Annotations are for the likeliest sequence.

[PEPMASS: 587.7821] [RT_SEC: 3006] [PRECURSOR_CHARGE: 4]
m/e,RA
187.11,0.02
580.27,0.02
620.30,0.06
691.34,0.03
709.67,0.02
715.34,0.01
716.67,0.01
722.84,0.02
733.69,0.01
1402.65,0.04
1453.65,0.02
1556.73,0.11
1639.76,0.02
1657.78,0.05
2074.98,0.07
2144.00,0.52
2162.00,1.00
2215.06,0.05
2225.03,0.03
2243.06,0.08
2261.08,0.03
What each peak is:
m/z 620.30: y6
m/z 691.34: y7 +A
m/z 2074.98: y20
m/z 2162.00: y21 +S
m/z 2261.08: y22 +V
m/z 187.11: b2 +SV
m/z 1402.65: b13
m/z 1556.73: b15 +PG
m/z 1657.78: b16 +T
m/z 2243.06: b22
m/z 2144.00: y21-H2O
m/z 1639.76: b16-H2O
m/z 2225.03: b22-H2O
m/z 2215.06: a22
Proposed sequence: SVSSSSYRRMFGGPGTASRPSSS
Conf.: 90%
PTMs: none; Formula: C96H154N32O35S; Precursor mass error: +0.8 ppm; Intensity explained: 95%; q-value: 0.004; Precursor neutral mass: 2347.099 Da; Stretches of unproven order: S4-G13, P14-G15, S18-S22

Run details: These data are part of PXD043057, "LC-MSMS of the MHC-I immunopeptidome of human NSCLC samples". This sample is of Homo sapiens origin. Sample details: material: lung tumor tissue; clinical group: non-small cell lung carcinoma; extract: MHC class I immunoprecipitation (W6/32), eluted peptides. The peptides were measured without protease digestion. Spectrometer: orbitrap.